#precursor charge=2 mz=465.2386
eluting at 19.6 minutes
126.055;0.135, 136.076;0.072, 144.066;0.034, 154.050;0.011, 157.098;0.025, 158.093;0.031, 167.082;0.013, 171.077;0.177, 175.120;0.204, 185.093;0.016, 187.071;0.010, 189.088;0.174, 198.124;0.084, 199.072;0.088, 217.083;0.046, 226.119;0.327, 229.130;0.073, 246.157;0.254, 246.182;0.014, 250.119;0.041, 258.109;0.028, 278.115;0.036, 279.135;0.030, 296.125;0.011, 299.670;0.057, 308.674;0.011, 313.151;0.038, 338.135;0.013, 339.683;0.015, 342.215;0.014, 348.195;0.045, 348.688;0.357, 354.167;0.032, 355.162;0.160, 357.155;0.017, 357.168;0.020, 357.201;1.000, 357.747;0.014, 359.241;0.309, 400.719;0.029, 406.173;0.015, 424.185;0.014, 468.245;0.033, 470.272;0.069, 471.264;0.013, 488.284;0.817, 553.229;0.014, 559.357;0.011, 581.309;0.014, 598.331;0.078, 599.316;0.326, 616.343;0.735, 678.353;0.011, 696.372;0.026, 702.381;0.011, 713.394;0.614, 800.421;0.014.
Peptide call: ESPQEIAR
Confidence in the match: 0.99
Modified residues: none | Monoisotopic mass: 928.4614 Da | Error: +1.3 ppm | Share of listed intensity explained: 89% | Cleavages seen: 7 of 7 | Protein match: Sorbitol dehydrogenase (SORD, Q00796) | Taxon: Homo sapiens | Measured neutral mass: 928.463 Da
Fragment assignments:
126.055;0.135 = ?, 136.076;0.072 = ?, 144.066;0.034 = ?, 154.050;0.011 = ?, 157.098;0.025 = internal SP-CO, 158.093;0.031 = y1-NH3, 167.082;0.013 = internal SP-H2O, 171.077;0.177 = ?, 175.120;0.204 = y1, 185.093;0.016 = internal SP, 187.071;0.010 = ?, 189.088;0.174 = a2, 198.124;0.084 = internal PQ-CO, 199.072;0.088 = b2-H2O, 217.083;0.046 = b2, 226.119;0.327 = internal PQ, 229.130;0.073 = y2-NH3, 246.157;0.254 = y2, 246.182;0.014 = ?, 250.119;0.041 = ?, 258.109;0.028 = internal QE, 278.115;0.036 = ?, 279.135;0.030 = ?, 296.125;0.011 = b3-H2O, 299.670;0.057 = y5-H2O++, 308.674;0.011 = y5++, 313.151;0.038 = internal SPQ, 338.135;0.013 = ?, 339.683;0.015 = ?, 342.215;0.014 = y3-NH3, 348.195;0.045 = y6-H2O++, 348.688;0.357 = y6-NH3++, 354.167;0.032 = ?, 355.162;0.160 = internal PQE, 357.155;0.017 = ?, 357.168;0.020 = ?, 357.201;1.000 = y6++, 357.747;0.014 = ?, 359.241;0.309 = y3, 400.719;0.029 = y7++, 406.173;0.015 = ?, 424.185;0.014 = b4-H2O, 468.245;0.033 = internal PQEI, 470.272;0.069 = y4-H2O, 471.264;0.013 = ?, 488.284;0.817 = y4, 553.229;0.014 = b5-H2O, 559.357;0.011 = ?, 581.309;0.014 = ?, 598.331;0.078 = y5-H2O, 599.316;0.326 = y5-NH3, 616.343;0.735 = y5, 678.353;0.011 = ?, 696.372;0.026 = y6-NH3, 702.381;0.011 = ?, 713.394;0.614 = y6, 800.421;0.014 = y7.

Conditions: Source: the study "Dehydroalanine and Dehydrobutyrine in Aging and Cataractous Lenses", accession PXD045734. Organism of origin: Homo sapiens. Enzymatic digestion was performed using trypsin. The spectra come from Q Exactive, and fragmentation was by HCD.